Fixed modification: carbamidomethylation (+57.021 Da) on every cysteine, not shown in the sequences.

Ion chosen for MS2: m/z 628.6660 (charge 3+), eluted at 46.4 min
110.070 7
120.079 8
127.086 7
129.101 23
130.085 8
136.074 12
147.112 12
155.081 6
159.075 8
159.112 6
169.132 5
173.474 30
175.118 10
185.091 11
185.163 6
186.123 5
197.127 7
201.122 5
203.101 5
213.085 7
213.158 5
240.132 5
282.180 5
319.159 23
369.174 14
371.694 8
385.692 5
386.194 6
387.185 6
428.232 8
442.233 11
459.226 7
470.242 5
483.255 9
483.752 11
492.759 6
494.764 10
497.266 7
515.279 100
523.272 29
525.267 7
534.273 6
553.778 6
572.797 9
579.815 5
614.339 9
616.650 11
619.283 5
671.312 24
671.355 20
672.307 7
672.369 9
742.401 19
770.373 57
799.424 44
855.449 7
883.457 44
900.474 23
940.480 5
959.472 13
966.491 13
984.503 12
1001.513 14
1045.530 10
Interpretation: SSQRPDVLTTGAGVPVGDK, probability 0.99
Modified residues: none | Matched intensity: 65% | Protein: Catalase (H4Q32_018667, A0ABQ8LFU6) | Residues: 19-37 | Measured neutral mass: 1882.976 Da
Fragment ions:
m/z 147.112: y1
m/z 319.159: y3
m/z 515.279: y5
m/z 614.339: y6
m/z 742.401: y8
m/z 799.424: y9
m/z 900.474: y10
m/z 1001.513: y11
m/z 855.449: y17++
m/z 459.226: b4
m/z 671.312: b6
m/z 770.373: b7
m/z 385.692: b7++
m/z 883.457: b8
m/z 442.233: b8++
m/z 984.503: b9
m/z 492.759: b9++
m/z 129.101: y1-H2O
m/z 130.085: y1-NH3
m/z 497.266: y5-H2O
m/z 966.491: b9-H2O
m/z 483.752: b9-H2O++
m/z 534.273: b10-H2O++
m/z 159.075: int. TG
m/z 169.132: int. VP-CO
m/z 185.091: int. PD-CO
m/z 185.163: int. VL-CO
m/z 197.127: int. VP
m/z 203.101: int. TT
m/z 213.085: int. PD
m/z 213.158: int. VL
m/z 369.174: int. PVGD

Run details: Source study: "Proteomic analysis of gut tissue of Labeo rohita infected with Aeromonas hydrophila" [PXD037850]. Species of origin: Labeo rohita. Experimental condition: material: intestine tissue; treatment: vehicle (PBS injection); time: 48 hours post infection. Proteolytic enzyme: trypsin. Mass spectrometer Orbitrap Fusion, fragmentation HCD.